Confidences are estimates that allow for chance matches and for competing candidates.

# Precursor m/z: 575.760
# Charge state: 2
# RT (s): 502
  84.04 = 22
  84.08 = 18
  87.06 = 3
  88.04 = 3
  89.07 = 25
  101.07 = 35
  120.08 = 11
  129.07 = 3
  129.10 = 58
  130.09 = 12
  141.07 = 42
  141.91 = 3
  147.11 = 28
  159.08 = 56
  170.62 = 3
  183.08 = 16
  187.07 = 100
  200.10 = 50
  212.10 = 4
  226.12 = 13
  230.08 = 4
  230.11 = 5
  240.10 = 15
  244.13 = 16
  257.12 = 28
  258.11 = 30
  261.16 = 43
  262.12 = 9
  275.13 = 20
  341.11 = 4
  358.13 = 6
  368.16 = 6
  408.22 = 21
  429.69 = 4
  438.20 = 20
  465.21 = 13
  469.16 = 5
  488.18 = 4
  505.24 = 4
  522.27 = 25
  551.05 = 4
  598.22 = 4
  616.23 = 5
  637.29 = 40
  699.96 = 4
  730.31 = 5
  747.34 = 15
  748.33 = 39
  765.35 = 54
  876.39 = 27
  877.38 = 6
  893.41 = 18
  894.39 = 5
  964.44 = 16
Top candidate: ADAQQN[Deamidated]NFNK (confident)
Intensity explained: 76%
Order not fixed by the main ion series: A1-D2
Fragment matches:
- Q-NH3 immonium, 84.04
- K-NH3 immonium, 84.08
- N immonium, 87.06
- D immonium, 88.04
- Q immonium, 101.07
- F immonium, 120.08
- y1-H2O, 129.10
- y1-NH3, 130.09
- y1, 147.11
- a2, 159.08
- b2, 187.07
- internal-AQ, 200.10
- internal-N[Deamidated]N, 230.08
- a3, 230.11
- b3-H2O, 240.10
- y2-NH3, 244.13
- internal-QQ, 257.12
- b3, 258.11
- y2, 261.16
- internal-NF, 262.12
- internal-QN[Deamidated]N, 358.13
- b4-H2O, 368.16
- y3, 408.22
- y4-NH3, 505.24
- y4, 522.27
- y5, 637.29
- y6-NH3, 748.33
- y6, 765.35
- y7-NH3, 876.39
- y7, 893.41

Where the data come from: Affinity purification mass spectrometry identified proteins co-immunoprecipitating with the RNA helicase Upf1 in rat PC12 cells, to find partners with endonuclease activity involved in 3' UTR cleavage of axonal transcripts. Each run holds a Upf1 IP (heavy 18O) mixed with a control IgG IP (light 16O). Cells were naive or NGF-differentiated, with three biological IP replicates and two injections each. The sample: organism: Rattus norvegicus; strain: PC12; material: cells; treatment: none (naive); extract: immunoprecipitate, on-bead tryptic digest; mixed pair: Upf1 IP (heavy 18O) and IgG control IP (light 16O). Proteins were subjected to digestion with trypsin. Spectra were recorded on Q Exactive using HCD fragmentation.